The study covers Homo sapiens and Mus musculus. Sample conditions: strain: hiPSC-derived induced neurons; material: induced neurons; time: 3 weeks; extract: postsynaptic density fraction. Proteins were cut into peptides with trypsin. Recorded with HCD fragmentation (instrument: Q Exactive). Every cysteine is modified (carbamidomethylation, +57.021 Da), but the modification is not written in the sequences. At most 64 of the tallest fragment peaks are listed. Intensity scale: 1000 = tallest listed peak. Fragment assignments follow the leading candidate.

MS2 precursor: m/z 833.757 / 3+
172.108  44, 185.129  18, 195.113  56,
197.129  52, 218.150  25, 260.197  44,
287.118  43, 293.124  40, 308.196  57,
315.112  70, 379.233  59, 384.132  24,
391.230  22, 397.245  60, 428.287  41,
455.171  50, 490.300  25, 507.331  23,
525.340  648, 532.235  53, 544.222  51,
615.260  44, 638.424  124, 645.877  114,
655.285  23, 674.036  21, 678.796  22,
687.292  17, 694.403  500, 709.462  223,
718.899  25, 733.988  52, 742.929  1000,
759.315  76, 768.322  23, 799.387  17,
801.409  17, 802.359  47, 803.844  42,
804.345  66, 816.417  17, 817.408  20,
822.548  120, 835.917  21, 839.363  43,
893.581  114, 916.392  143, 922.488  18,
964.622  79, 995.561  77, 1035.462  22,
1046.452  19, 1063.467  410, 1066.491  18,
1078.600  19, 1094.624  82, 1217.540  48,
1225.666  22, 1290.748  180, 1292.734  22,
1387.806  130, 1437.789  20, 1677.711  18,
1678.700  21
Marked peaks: 218.15 (y2 +AK); 428.29 (y4 +PI); 525.34 (y5 +P); 638.42 (y6 +L); 709.46 (y7 +A); 822.55 (y8 +I); 893.58 (y9 +A); 964.62 (y10 +A); 718.90 (y15++); 655.29 (b6); 802.36 (b7 +F); 916.39 (b8 +N); 1063.47 (b9 +F); 532.24 (b9++); 1217.54 (b11 +PG); 768.32 (b14++ +CSA); 803.84 (b15++ +A); 1677.71 (b16 +A); 839.36 (b16++); 759.32 (b14-H2O++); 185.13 (int(AI)); 195.11 (int(PP)); 308.20 (int(LPP)); 315.11 (int(PGC)); 379.23 (int(ALPP)); 544.22 (int(PGCSAA)); 804.35 (b15++ 13C); 1678.70 (b16 13C)
Plausible peptides:
1) HGPDTFFNFPGCSAAAIALPPIAK, 99%
Modified residues: only the fixed ones
Elemental formula: C116H171N29O31S
Calculated mass: 2498.2417 Da
Share of listed intensity explained: 48%